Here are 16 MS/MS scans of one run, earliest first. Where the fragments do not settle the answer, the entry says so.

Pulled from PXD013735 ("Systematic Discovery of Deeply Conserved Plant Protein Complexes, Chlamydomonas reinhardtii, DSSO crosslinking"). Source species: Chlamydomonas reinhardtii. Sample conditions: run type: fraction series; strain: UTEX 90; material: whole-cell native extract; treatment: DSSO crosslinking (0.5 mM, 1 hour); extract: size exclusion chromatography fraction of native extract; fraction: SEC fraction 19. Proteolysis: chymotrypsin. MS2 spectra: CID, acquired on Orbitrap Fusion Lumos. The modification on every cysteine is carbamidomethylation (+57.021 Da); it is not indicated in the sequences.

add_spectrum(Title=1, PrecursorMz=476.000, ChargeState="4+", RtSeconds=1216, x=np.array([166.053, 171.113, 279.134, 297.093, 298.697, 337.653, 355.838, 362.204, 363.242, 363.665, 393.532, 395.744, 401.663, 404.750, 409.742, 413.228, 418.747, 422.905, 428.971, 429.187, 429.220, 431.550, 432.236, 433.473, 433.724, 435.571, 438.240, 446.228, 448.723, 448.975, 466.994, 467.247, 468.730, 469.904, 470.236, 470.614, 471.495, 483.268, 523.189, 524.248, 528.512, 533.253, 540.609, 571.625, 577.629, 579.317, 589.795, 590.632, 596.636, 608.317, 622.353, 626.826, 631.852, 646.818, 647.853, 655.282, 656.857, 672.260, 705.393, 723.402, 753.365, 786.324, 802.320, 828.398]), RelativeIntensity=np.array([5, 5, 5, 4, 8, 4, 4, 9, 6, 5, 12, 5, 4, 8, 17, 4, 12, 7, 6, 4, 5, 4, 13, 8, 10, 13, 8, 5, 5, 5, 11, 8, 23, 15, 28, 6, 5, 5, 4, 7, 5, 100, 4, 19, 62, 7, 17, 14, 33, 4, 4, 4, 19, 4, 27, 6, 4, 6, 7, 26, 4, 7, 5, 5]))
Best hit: IGPKPETIEAM[Oxidation]GDKTAAR (good)
Intensity explained: 52%
Bond coverage: 7 of 17
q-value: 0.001
Precursor neutral mass: 1899.971 Da
Termini: one end was not made by the enzyme
Stretches of unproven order: P3-K4, P5-E6, A10-R18
Fragment assignments: b2 at 171.11, y10^3+ at 355.84, b7^2+ at 362.20, y11^3+ at 393.53, b8-H2O^2+ at 409.74, b8^2+ at 418.75, y16^4+ at 433.47, y16^4+ isotope at 433.72, y9^2+ at 468.73, prec-H2O^4+ at 471.50, b9^2+ at 483.27, y10-H2O^2+ at 524.25, y10^2+ at 533.25, y16^3+ at 577.63, y11^2+ at 589.80, y17^3+ at 596.64, b6 at 622.35, b7-H2O at 705.39, b7 at 723.40, y14^2+ at 753.37

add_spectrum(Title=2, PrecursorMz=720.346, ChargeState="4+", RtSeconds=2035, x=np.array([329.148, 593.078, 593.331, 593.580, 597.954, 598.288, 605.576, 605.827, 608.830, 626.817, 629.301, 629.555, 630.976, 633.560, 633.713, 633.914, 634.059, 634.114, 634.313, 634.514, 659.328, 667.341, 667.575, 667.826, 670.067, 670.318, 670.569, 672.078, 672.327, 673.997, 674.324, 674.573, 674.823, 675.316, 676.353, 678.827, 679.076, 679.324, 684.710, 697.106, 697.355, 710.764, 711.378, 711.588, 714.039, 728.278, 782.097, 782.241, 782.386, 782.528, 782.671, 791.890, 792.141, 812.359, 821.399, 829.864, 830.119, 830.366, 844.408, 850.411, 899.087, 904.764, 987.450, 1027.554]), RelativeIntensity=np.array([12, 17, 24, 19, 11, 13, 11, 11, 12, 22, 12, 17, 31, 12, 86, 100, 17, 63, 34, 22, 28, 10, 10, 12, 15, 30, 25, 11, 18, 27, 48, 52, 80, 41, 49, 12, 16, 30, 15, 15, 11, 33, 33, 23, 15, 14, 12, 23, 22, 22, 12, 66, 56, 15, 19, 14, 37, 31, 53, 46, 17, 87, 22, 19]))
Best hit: unassigned
Precursor neutral mass: 2877.355 Da

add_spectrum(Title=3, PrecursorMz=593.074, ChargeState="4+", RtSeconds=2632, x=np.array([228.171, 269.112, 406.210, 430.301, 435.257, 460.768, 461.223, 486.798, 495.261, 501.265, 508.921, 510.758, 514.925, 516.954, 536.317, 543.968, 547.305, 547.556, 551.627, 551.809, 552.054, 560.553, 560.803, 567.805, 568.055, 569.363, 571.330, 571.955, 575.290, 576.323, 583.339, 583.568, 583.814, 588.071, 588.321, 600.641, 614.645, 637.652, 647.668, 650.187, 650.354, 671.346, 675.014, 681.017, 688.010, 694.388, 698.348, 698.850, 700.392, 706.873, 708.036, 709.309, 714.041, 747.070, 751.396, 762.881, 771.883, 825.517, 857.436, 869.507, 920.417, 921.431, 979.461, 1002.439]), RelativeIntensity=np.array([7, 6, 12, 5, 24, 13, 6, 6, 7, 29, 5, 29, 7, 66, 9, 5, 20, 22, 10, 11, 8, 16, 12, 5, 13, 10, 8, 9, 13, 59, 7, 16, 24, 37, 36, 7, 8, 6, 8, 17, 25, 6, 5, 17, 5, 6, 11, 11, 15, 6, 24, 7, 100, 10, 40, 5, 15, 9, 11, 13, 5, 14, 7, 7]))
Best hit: VKVLEQKFGIVKGTMTTTHSY with an M+2 precursor (good)
Intensity explained: 32%
Bond coverage: 8 of 20
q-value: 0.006
Precursor neutral mass: 2368.267 Da (M+2 peak)
Stretches of unproven order: L4-E5, Q6-K7, G9-M15, T16-H19, S20-Y21
Fragment assignments: b2 at 228.17, y2 at 269.11, b8^2+ at 486.80, y14^3+ at 514.93, y20^4+ at 567.81, y20^4+ isotope at 568.06, b5 at 569.36, prec-H2O^4+ at 588.07, prec-NH3^4+ at 588.32, y18^3+ at 681.02, y13^2+ at 698.35, y13^2+ isotope at 698.85, b19^3+ at 700.39, y6 at 709.31, y19^3+ at 714.04, y14-H2O^2+ at 762.88, y14^2+ at 771.88, b7 at 825.52

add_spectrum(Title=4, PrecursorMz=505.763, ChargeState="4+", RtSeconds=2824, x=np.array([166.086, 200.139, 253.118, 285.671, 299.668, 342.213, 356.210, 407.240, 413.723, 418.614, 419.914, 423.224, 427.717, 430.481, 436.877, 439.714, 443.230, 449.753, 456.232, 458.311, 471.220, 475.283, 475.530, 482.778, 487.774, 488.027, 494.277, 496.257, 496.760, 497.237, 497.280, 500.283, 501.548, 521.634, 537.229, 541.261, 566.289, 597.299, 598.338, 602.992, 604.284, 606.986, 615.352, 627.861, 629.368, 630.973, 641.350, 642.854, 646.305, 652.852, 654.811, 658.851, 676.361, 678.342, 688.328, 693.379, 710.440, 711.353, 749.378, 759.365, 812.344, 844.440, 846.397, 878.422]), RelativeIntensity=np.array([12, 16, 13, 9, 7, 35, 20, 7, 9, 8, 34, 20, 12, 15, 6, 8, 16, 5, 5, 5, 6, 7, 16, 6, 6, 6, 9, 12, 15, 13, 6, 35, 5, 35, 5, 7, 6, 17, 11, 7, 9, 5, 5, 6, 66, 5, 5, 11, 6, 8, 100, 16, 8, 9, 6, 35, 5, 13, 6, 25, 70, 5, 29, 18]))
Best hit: AERQLLDGDAVERDRLY with an M+1 precursor (good)
Intensity explained: 19%
Bond coverage: 5 of 16
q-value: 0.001
Precursor neutral mass: 2019.023 Da (M+1 peak)
Stretches of unproven order: A1-E2, R3-L5, G8-R13, D14-Y17
Fragment assignments: b5^2+ at 299.67, b6^2+ at 356.21, b7^2+ at 413.72, y11^3+ at 436.88, y4 at 566.29, y10^2+ at 597.30, y15^3+ at 606.99, y11^2+ at 654.81, y12^2+ at 711.35

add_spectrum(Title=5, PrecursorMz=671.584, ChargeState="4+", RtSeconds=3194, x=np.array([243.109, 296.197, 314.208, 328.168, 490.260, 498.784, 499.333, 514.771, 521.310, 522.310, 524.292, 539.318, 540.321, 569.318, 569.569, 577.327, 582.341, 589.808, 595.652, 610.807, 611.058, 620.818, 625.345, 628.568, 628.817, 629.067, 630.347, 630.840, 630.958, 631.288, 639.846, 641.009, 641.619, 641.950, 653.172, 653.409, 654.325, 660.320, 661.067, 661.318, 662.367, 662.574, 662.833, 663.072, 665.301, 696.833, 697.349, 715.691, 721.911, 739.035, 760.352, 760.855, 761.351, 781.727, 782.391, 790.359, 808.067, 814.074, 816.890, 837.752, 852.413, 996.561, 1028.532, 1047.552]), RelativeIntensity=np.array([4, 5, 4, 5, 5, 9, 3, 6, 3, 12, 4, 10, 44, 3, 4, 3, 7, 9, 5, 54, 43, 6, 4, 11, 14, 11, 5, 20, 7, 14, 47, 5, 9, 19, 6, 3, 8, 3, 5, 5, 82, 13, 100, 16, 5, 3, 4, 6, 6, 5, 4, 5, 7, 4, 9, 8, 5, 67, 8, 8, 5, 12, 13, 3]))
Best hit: GNAPGAAANRVALEACTQARNEGRDL with an M+1 precursor (fair)
Precursor neutral mass: 2682.307 Da (M+1 peak)
Fragment assignments: b3 at 243.11, b11^2+ at 490.26, y23^4+ at 610.81, y23^4+ isotope at 611.06, y24^4+ at 628.57, y24^4+ isotope at 628.82, y24^4+ 2nd isotope at 629.07, y11^2+ at 660.32, y20^3+ at 739.04, y13^2+ at 760.35, y13^2+ isotope at 760.86, y13^2+ 2nd isotope at 761.35, y22^3+ at 781.73, y23^3+ at 814.07, y14^2+ at 816.89, y24^3+ at 837.75, y15^2+ at 852.41

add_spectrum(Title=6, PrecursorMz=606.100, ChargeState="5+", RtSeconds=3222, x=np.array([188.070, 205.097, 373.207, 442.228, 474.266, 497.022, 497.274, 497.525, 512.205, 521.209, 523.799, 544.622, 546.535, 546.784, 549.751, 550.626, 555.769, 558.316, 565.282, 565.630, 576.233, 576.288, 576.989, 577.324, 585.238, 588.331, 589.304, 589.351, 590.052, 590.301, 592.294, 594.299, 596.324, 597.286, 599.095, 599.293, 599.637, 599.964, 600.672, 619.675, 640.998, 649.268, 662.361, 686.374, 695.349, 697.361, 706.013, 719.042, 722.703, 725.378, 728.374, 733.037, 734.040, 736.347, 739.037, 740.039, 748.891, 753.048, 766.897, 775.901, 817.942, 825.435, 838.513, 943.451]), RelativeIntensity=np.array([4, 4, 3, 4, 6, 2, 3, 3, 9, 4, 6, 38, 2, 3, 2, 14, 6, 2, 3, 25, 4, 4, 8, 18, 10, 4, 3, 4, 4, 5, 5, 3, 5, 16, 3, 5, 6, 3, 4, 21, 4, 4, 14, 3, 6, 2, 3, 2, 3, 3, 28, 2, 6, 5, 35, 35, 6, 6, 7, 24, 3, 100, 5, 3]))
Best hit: unknown
Precursor neutral mass: 3025.464 Da

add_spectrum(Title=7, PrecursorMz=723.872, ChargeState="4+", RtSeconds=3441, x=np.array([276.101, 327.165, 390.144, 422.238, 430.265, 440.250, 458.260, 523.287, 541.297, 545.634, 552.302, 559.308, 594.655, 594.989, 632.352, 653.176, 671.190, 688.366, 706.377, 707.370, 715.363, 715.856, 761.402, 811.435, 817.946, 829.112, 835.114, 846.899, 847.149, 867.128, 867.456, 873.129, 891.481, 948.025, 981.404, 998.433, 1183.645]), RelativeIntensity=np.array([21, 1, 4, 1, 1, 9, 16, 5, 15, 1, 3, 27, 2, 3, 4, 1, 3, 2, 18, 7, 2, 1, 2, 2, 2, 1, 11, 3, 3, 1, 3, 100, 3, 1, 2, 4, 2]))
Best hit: AGRVEQGVVKPGDEVIFLPTHTTANPC (good)
Intensity explained: 56%
Bond coverage: 7 of 26
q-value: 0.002
Precursor neutral mass: 2891.459 Da
Termini: one end was not made by the enzyme
Stretches of unproven order: A1-V15, P19-T23, P26-C27
Fragment assignments: y2 at 276.10, y3 at 390.14, b16^3+ at 545.63, b17^3+ at 594.66, b17^3+ isotope at 594.99, b18^3+ at 632.35, b15^2+ at 761.40, b23^3+ at 811.44, b16^2+ at 817.95, b24^3+ at 835.11, b25^3+ at 873.13, b17^2+ at 891.48, b18^2+ at 948.03, y9-NH3 at 981.40, y9 at 998.43

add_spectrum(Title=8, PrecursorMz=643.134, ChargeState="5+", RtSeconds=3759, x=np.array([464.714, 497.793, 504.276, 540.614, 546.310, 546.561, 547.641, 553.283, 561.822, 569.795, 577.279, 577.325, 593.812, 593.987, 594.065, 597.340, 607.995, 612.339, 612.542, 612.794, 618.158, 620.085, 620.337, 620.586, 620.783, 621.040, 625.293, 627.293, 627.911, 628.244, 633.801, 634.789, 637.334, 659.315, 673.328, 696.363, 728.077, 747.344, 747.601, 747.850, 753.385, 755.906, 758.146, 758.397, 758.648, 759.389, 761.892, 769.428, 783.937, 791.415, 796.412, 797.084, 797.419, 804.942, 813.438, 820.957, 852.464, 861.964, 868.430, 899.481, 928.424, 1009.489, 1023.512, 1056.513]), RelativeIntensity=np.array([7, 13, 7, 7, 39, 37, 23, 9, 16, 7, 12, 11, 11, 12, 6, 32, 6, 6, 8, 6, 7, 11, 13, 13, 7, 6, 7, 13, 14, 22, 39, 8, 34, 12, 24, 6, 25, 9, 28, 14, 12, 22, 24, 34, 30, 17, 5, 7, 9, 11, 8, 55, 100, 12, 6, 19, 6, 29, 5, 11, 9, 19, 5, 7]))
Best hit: TRRVGDLPVQAPGEDLDFRGALHRDGTVY with an M+1 precursor (tentative)
Precursor neutral mass: 3210.634 Da (M+1 peak)
Fragment assignments: b9^2+ at 497.79, y14^3+ at 540.61, b10^2+ at 561.82, b11^2+ at 597.34, y18^3+ at 673.33, y12^2+ at 696.36, b15^2+ at 796.41, y18^2+ at 1009.49

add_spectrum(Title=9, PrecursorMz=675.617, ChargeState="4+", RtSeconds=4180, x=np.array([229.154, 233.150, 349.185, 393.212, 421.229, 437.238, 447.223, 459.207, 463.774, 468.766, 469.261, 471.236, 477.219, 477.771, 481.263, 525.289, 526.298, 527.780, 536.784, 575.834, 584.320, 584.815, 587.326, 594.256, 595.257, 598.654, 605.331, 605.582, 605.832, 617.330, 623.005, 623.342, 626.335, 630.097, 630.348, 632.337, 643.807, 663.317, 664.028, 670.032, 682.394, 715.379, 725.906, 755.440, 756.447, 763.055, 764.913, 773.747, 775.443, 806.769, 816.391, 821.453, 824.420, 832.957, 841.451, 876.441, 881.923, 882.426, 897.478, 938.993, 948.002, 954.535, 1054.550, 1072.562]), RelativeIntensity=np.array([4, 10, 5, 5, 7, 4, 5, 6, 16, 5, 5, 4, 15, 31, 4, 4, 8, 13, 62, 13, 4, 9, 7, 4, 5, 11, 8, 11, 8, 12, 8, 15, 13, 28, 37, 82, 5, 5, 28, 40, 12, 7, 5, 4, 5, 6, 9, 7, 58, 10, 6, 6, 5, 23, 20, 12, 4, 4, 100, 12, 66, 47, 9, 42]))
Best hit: AGVREVKDMAIVAQTGLGAARSHVVY with an M+1 precursor (speculative)
Precursor neutral mass: 2698.439 Da (M+1 peak)
Fragment assignments: b19^3+ at 623.34, y14^2+ at 715.38, y15^2+ at 764.91, b23^3+ at 773.75, b24^3+ at 806.77, y16^2+ at 821.45

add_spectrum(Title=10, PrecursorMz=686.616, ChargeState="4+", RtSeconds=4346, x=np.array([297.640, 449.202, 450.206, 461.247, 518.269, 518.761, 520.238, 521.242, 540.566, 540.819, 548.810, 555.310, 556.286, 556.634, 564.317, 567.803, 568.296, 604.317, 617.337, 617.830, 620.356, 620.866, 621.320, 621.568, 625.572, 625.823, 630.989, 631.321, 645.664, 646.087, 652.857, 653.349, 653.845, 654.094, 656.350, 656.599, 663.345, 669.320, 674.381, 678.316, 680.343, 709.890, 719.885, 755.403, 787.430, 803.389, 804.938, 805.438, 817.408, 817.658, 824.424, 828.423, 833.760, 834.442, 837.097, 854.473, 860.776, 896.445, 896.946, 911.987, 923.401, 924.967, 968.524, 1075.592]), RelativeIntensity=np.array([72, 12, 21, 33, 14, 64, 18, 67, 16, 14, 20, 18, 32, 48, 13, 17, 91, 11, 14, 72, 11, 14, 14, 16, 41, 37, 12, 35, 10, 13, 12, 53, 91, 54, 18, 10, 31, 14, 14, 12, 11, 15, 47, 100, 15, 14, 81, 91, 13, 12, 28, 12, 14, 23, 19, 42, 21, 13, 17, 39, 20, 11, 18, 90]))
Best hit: HGRQN[Deamidated]TLLDVVAINDSGGVKQASHLL (fair); else HGRQ[Deamidated]NTLLDVVAINDSGGVKQASHLL (speculative)
Precursor neutral mass: 2742.435 Da
Fragment assignments for the leading candidate: b5^2+ at 297.64, b8^2+ at 461.25, b9^2+ at 518.76, y11^2+ at 548.81, b10^2+ at 568.30, b11^2+ at 617.83, b12^2+ at 653.35, y13^2+ at 663.35, b13^2+ at 709.89, y14^2+ at 719.89, y15^2+ at 755.40, y16^2+ at 804.94, y16^2+ isotope at 805.44, b15^2+ at 824.42, b24^3+ at 833.76, y17^2+ at 854.47, b17^2+ at 896.45, b17^2+ isotope at 896.95, y18^2+ at 911.99, b18^2+ at 924.97, y19^2+ at 968.52, y21^2+ at 1075.59

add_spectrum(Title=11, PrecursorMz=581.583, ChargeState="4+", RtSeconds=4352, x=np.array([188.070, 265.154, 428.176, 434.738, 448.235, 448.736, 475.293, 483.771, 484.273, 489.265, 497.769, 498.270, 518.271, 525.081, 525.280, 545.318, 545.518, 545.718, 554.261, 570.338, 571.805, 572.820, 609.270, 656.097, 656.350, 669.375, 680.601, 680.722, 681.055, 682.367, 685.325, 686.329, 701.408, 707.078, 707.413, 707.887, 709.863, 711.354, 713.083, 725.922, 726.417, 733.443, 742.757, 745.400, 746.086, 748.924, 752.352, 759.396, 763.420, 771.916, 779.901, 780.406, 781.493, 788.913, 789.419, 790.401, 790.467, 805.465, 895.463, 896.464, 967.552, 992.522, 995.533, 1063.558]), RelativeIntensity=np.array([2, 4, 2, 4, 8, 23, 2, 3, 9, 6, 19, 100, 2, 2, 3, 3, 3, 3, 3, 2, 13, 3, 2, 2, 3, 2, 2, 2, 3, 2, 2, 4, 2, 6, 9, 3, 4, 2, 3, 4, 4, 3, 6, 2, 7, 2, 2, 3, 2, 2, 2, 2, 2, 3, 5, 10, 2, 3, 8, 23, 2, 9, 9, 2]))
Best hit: PSVKLQKQAEEVLKQVQGKW (good)
Intensity explained: 11%
Bond coverage: 10 of 19
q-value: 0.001
Precursor neutral mass: 2322.303 Da
Termini: one end was not made by the enzyme
Stretches of unproven order: S2-V3, K4-K7, A9-V12, Q15-V16, G18-K19
Fragment assignments: y4 at 518.27, b12^2+ at 669.38, y17^3+ at 680.72, y17^3+ isotope at 681.06, b19^3+ at 707.08, b19^3+ isotope at 707.41, y12^2+ at 707.89, b13^2+ at 725.92, y19^3+ at 742.76, y6 at 745.40, y13^2+ at 771.92, b7 at 781.49, b17^2+ at 967.55

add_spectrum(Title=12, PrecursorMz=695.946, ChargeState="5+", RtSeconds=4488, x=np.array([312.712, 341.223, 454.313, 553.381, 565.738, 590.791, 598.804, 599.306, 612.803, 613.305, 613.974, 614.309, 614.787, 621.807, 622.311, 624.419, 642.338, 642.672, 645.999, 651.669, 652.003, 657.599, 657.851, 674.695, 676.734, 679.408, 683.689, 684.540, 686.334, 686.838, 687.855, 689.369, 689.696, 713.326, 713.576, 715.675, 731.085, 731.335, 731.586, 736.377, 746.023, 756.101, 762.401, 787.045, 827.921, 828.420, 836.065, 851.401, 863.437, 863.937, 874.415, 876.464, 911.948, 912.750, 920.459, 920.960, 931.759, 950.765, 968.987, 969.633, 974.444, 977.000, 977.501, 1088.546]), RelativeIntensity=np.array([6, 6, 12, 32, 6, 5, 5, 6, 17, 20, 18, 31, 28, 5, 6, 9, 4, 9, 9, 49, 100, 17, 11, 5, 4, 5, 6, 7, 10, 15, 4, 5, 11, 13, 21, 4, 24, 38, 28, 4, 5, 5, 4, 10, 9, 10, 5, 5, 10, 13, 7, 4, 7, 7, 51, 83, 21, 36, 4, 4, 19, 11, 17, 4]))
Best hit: RLAIVAGGDDFDVVDVNYQEQKSDREKYPF with an M+2 precursor (good)
Intensity explained: 17%
Bond coverage: 9 of 29
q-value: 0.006
Precursor neutral mass: 3474.694 Da (M+2 peak)
Stretches of unproven order: R1-I4, D12-V13, V14-F30
Fragment assignments: b6^2+ at 312.71, b4 at 454.31, b5 at 553.38, b6 at 624.42, y17^3+ at 715.68, y19^3+ at 787.05, y20^3+ at 836.07, y21^3+ at 874.42, y22^3+ at 912.75, y23^3+ at 931.76, y24^3+ at 950.77, y25^3+ at 974.44

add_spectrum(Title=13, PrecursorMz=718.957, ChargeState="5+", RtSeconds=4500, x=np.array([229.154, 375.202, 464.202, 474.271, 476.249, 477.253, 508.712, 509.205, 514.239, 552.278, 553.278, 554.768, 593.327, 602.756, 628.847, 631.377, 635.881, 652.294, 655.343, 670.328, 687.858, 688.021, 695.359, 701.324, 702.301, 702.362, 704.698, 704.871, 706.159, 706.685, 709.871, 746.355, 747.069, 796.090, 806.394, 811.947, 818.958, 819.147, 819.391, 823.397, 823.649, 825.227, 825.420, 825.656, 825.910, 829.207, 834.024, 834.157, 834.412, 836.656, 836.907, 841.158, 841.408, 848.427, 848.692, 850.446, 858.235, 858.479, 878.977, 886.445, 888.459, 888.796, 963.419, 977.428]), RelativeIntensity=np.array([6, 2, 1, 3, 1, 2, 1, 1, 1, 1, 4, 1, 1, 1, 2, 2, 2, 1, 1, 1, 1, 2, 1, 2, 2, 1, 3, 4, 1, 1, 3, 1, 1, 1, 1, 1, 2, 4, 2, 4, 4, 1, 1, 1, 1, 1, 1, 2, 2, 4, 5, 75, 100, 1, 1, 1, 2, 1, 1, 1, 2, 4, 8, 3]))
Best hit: M[Oxidation]HRDEEINYFPSRFDPVRNAERVAAVSSAPL with an M+1 precursor (tentative)
Precursor neutral mass: 3589.749 Da (M+1 peak)
Fragment assignments: y2 at 229.15, b7^2+ at 464.20, b9^2+ at 602.76, y21^3+ at 747.07, y22^3+ at 796.09, y16^2+ at 818.96, y23^3+ at 850.45, y24^3+ at 888.46, y24^3+ isotope at 888.80, b15^2+ at 977.43

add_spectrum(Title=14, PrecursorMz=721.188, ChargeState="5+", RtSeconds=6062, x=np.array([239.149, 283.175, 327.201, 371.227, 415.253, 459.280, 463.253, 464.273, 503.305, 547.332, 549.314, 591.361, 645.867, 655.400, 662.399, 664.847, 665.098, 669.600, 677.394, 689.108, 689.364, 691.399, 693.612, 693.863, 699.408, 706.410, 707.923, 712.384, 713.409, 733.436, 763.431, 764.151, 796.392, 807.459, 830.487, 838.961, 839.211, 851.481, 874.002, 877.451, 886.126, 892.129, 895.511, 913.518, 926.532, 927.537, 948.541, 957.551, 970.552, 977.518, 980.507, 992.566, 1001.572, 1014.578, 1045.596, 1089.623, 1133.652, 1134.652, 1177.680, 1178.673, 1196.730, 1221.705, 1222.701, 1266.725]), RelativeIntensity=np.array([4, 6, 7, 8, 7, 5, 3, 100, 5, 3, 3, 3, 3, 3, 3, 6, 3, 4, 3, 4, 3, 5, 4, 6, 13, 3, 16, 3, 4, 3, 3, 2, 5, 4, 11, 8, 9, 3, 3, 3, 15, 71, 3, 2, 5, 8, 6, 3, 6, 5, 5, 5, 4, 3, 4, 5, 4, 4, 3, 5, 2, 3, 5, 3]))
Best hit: M[Oxidation]TPEQAKLEGLIDEIIRGKGDYTVPPAIVRQF with an M+1 precursor (good)
Intensity explained: 47%
Bond coverage: 8 of 31
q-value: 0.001
Precursor neutral mass: 3600.904 Da (M+1 peak)
Stretches of unproven order: M1-E14, I15-R17, G18-D21, Y22-V24, V29-F32
Fragment assignments: int(KLE) at 371.23, y8^2+ at 464.27, y4 at 549.31, y11^2+ at 645.87, y5 at 662.40, y18^3+ at 677.39, y6 at 733.44, y7 at 830.49, b24^3+ at 892.13, y8 at 927.54, b17^2+ at 977.52, b27^3+ at 980.51

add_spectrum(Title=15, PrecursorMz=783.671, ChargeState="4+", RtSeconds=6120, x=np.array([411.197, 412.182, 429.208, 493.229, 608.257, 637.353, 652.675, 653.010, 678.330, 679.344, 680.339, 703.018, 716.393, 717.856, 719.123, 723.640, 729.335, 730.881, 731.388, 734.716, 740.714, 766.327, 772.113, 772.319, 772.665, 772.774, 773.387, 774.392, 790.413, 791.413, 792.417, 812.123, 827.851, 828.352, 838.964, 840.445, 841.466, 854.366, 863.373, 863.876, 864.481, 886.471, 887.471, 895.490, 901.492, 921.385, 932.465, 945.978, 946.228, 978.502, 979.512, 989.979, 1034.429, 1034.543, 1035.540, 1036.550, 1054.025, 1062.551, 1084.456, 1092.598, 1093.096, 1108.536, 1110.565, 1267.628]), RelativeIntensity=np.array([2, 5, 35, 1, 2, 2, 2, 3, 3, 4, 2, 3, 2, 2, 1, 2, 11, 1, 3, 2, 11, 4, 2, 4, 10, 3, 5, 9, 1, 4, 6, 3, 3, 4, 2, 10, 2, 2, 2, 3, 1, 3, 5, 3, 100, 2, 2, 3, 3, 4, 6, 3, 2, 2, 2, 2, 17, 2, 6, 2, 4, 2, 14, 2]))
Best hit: NAKDPRLTAVANQIIALIISDHVHVGDSY with an M+1 precursor (tentative)
Precursor neutral mass: 3130.655 Da (M+1 peak)
Fragment assignments: b4-H2O at 411.20, b4-NH3 at 412.18, b4 at 429.21, b16^2+ at 838.96, b24^3+ at 864.48, y25^3+ at 901.49

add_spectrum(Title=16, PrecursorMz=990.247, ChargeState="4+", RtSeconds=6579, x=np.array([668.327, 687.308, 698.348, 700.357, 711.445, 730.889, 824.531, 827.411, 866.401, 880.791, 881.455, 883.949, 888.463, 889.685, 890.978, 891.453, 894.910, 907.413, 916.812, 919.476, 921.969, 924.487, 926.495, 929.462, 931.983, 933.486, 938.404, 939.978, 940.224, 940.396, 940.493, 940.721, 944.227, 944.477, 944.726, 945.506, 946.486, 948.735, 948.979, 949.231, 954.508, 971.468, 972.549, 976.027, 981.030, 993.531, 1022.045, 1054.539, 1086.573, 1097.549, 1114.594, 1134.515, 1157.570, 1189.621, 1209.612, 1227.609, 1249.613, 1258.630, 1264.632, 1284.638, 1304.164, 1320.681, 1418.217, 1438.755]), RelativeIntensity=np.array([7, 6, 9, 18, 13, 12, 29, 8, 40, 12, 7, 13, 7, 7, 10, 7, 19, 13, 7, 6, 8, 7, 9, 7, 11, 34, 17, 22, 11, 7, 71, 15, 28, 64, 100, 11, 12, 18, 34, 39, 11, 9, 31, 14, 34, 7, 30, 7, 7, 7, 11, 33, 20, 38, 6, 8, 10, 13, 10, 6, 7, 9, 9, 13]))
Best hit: QVASCSSFAPVPDSANLGPLPAFPSPASPIQVVSGSASIF with an M+1 precursor (tentative)
Precursor neutral mass: 3956.959 Da (M+1 peak)
Fragment assignments: y7 at 668.33, b9 at 938.40, b11 at 1134.52